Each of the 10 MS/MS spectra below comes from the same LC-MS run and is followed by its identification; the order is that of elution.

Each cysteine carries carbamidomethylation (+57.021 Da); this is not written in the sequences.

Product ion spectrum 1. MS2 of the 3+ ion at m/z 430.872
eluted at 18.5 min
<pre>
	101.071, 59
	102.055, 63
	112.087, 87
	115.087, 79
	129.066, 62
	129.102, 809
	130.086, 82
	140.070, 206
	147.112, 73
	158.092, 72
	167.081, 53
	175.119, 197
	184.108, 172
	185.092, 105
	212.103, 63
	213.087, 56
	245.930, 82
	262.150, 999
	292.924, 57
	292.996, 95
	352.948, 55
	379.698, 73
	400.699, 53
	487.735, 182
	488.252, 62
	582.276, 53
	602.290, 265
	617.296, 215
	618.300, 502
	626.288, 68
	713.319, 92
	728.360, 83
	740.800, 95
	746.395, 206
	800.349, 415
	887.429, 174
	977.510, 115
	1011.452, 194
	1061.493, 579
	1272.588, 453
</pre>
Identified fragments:
101.071 a1
102.055 immonium E
112.087 immonium R-NH3
158.092 y1-NH3
175.119 y1
212.103 b2-H2O
213.087 b2-NH3
262.150 y2
379.698 y6++
487.735 y8++
602.290 y5
887.429 y7
1011.452 b9-H2O
1061.493 y9
Proposed peptide: QTSSERPQDSR (prob. 99%)
Mods: none; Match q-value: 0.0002; Protein's organism: Mus musculus

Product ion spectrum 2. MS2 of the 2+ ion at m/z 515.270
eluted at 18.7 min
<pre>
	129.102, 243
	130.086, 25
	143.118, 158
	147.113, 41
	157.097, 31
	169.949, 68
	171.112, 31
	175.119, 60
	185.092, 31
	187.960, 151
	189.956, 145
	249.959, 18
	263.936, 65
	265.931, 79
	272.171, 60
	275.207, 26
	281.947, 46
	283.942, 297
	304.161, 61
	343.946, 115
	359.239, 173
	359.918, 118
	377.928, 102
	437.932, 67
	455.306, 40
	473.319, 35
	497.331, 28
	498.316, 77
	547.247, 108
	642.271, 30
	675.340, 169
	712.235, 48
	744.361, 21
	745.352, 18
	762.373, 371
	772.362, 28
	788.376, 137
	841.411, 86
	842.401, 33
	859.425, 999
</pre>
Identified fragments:
143.118 a2
157.097 int(PS-CO)
171.112 b2
175.119 y1
185.092 int(PS)
304.161 y2
547.247 y4
675.340 y5
744.361 y6-H2O
745.352 y6-NH3
762.373 y6
841.411 y7-H2O
842.401 y7-NH3
859.425 y7
Proposed peptide: AVPSKNEER (prob. 99%)
Mods: none; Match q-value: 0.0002

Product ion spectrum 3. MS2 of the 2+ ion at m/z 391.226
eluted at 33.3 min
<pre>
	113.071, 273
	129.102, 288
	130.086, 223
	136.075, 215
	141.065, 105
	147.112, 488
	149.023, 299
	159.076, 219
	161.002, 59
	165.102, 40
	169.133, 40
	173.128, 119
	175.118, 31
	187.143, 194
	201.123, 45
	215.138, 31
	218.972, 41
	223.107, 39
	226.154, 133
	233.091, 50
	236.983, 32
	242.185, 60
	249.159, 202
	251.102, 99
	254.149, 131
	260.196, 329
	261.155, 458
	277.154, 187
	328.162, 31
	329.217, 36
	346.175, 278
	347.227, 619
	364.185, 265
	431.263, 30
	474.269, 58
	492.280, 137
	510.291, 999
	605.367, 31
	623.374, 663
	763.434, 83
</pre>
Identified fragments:
129.102 y1-H2O
130.086 y1-NH3
136.075 immonium Y
141.065 b2-H2O
147.112 y1
159.076 b2
173.128 int(SL-CO)
187.143 int(TL-CO)
201.123 int(SL)
215.138 int(TL)
223.107 int(YS-CO)
233.091 int(YS-H2O)
242.185 y2-H2O
249.159 int(LY-CO)
251.102 int(YS)
254.149 b3-H2O
260.196 y2
277.154 int(LY)
329.217 y3-H2O
346.175 int(LYS-H2O)
347.227 y3
364.185 int(LYS)
492.280 y4-H2O
510.291 y4
605.367 y5-H2O
623.374 y5
Proposed peptide: GTLYSLK (prob. 99%)
Mods: none; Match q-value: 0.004; Protein's organism: Mus musculus

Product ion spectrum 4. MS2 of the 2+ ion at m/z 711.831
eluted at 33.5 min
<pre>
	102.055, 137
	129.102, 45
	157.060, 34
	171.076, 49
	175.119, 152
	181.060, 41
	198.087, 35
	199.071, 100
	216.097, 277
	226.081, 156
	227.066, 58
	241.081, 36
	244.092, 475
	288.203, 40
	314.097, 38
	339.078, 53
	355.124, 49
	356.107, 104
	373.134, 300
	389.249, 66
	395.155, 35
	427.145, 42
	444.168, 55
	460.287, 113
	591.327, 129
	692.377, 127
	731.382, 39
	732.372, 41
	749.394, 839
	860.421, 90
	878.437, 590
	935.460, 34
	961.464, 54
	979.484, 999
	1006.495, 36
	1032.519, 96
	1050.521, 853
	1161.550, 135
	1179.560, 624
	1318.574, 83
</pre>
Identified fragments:
102.055 immonium E
175.119 y1
216.097 a2
226.081 b2-H2O
227.066 b2-NH3
244.092 b2
288.203 y2
355.124 b3-H2O
356.107 b3-NH3
373.134 b3
389.249 y3
427.145 b4-NH3
444.168 b4
460.287 y4
591.327 y5
692.377 y6
731.382 y7-H2O
732.372 y7-NH3
749.394 y7
860.421 y8-H2O
878.437 y8
979.484 y9
1032.519 y10-H2O
1050.521 y10
1161.550 y11-H2O
1179.560 y11
Proposed peptide: NEEATEGTMATLR (prob. 99%)
Mods: none; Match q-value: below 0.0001; Protein's organism: Mus musculus

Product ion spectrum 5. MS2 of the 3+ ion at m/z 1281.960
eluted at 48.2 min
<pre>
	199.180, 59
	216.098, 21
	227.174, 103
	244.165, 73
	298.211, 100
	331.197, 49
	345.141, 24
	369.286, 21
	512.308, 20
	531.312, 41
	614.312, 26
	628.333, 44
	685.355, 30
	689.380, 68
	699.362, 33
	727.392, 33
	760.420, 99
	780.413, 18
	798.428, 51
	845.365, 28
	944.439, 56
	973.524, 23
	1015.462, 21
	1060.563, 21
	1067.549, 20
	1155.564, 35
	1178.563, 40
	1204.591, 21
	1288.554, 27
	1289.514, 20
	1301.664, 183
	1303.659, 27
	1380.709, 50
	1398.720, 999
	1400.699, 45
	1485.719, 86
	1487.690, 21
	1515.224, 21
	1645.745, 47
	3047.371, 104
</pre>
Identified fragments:
199.180 a2
216.098 int(TN)
227.174 b2
244.165 y2
298.211 b3
331.197 y3
345.141 int(TNE)
512.308 b5
531.312 y5
689.380 y7
727.392 b8
760.420 y8
780.413 b9-H2O
798.428 b9
973.524 y10
1060.563 y11
1301.664 y14
1380.709 y15-H2O
1398.720 y15
Proposed peptide: LLAVDSGAAPSDDKGSSAVTNELCSPPGSSNVAGTSLSPK (prob. 90%)
Mods: only the fixed ones; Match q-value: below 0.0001; Protein's organism: Mus musculus

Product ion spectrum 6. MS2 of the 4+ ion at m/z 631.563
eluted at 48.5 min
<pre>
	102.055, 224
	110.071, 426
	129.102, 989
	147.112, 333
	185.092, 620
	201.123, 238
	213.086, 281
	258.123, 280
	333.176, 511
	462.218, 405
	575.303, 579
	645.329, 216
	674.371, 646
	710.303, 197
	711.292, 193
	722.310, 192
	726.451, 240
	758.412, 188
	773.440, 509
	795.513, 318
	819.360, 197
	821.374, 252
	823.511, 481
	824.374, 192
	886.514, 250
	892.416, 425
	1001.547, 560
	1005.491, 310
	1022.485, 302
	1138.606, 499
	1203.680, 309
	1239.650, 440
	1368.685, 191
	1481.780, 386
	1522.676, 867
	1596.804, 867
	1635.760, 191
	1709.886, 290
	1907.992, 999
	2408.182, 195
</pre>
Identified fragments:
102.055 immonium E
110.071 immonium H
129.102 y1-H2O
147.112 y1
185.092 a2
213.086 b2
333.176 y3
462.218 y4
575.303 y5
674.371 y6
773.440 y7
819.360 b14++
886.514 y8
1001.547 y9
1138.606 y10
1239.650 y11
1368.685 y12
1481.780 y13
1522.676 b13
1596.804 y14
1709.886 y15
1907.992 y17
2408.182 y21
Proposed peptide: DPDCKPTIDLETHDIVVIEGEK (prob. 99%)
Mods: only the fixed ones; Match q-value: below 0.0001; Protein's organism: Mus musculus

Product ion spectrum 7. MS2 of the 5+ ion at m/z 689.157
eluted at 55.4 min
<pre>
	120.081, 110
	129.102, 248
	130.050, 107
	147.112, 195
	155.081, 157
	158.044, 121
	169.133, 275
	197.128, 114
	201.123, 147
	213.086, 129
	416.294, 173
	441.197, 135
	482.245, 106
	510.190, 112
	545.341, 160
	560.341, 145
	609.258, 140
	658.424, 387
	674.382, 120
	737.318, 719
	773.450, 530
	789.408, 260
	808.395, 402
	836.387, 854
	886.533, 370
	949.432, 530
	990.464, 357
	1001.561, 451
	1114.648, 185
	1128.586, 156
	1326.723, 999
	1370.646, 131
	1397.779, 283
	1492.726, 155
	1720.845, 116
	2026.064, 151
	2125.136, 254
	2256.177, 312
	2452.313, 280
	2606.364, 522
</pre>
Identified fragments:
129.102 y1-H2O
147.112 y1
155.081 int(PG)
169.133 int(VP-CO)
197.128 int(VP)
213.086 int(PD)
416.294 y3
441.197 int(PDID)
482.245 int(PGPVM)
545.341 y4
658.424 y5
737.318 b8
773.450 y6
808.395 a9
836.387 b9
886.533 y7
990.464 b11
1001.561 y8
1114.648 y9
1128.586 y19++
1326.723 y11
2026.064 y17
2125.136 y18
2256.177 y19
2452.313 y21
2606.364 y23
Proposed peptide: AGVGEHADVPGPVMVEEKLEAPDIDLDLELRK (prob. 99%)
Mods: none; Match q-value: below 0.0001

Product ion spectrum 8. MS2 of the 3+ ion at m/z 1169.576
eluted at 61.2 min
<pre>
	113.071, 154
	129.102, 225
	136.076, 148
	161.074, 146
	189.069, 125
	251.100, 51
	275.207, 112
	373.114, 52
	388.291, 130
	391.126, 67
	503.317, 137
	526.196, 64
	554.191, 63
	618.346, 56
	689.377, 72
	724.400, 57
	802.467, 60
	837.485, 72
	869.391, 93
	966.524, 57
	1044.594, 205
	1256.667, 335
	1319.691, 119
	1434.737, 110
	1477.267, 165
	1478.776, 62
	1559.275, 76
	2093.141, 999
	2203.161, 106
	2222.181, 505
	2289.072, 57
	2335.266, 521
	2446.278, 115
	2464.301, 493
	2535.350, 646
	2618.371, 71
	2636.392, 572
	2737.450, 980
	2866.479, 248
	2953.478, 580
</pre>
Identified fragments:
129.102 y1-H2O
136.076 immonium Y
161.074 a2
189.069 b2
251.100 int(YS)
275.207 y2
373.114 b4-H2O
388.291 y3
391.126 b4
503.317 y4
526.196 a5
554.191 b5
618.346 y5
689.377 y6
724.400 int(PVERLE)
802.467 y7
1044.594 y9
1256.667 y11
1477.267 y26++
2093.141 y18
2222.181 y19
2335.266 y20
2446.278 y21-H2O
2464.301 y21
2535.350 y22
2618.371 y23-H2O
2636.392 y23
2737.450 y24
2866.479 y25
2953.478 y26
Proposed peptide: GMSDYSETTAEIEPVERLEIPDLELADDLKK (prob. 99%)
Mods: none; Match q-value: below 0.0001; Protein's organism: Mus musculus

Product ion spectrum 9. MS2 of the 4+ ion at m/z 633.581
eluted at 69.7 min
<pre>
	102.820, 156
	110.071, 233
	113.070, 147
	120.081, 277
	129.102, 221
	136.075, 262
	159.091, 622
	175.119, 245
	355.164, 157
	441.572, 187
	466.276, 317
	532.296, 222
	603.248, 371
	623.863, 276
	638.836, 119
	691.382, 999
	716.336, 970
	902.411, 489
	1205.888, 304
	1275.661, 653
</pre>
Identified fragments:
110.071 immonium H
120.081 immonium F
159.091 immonium W
175.119 y1
466.276 y4
603.248 b5
691.382 y6
716.336 b6
902.411 b7
1275.661 y12
Proposed peptide: RMDAEIWQLLASFAAHPQPPPR (prob. 90%)
Mods: none; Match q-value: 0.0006; Protein's organism: Mus musculus

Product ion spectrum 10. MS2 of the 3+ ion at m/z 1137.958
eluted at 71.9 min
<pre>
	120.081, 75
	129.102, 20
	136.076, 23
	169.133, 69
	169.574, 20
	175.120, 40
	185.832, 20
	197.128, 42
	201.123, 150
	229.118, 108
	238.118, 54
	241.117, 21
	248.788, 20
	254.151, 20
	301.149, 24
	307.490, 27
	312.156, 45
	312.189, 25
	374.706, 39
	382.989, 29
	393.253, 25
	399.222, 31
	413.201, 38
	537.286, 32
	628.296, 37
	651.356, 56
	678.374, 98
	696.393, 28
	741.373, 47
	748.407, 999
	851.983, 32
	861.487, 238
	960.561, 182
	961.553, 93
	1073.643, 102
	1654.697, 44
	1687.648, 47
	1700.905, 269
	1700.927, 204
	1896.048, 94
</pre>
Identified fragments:
120.081 immonium F
169.133 int(PV-CO)
175.120 y1
197.128 int(PV)
201.123 a2
229.118 b2
301.149 int(TQA)
312.156 int(PVD)
374.706 y6++
399.222 b4
413.201 int(PVDT)
628.296 int(PVDTSQ)
651.356 y5
678.374 b7-H2O
696.393 b7
748.407 y6
861.487 y7
960.561 y8
1073.643 y9
1700.927 y15
Proposed peptide: DLLGPTVSLTQAAFTPVPVDTSQIVLPPHLER (prob. 90%)
Mods: none; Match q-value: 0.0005; Protein's organism: Mus musculus

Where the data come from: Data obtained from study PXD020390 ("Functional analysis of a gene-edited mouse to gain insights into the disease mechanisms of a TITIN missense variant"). This one is from Mus musculus. The study characterises a CRISPR-edited mouse carrying the titin A178D missense variant, which is linked to non-compaction and dilated cardiomyopathy, to find the disease mechanism. Unsupervised proteomics compared hearts from wild-type and homozygous A178D littermates, with the myofilament and cytoplasmic protein fractions analysed separately. Heart proteins fractionated into myofilament and cytoplasmic fractions; digestion on S-Trap 96-well plates following the manufacturer's protocol; LC-MS/MS on a Q Exactive. Digestion enzyme: trypsin. The mass spectrometer used for acquisition was Q Exactive.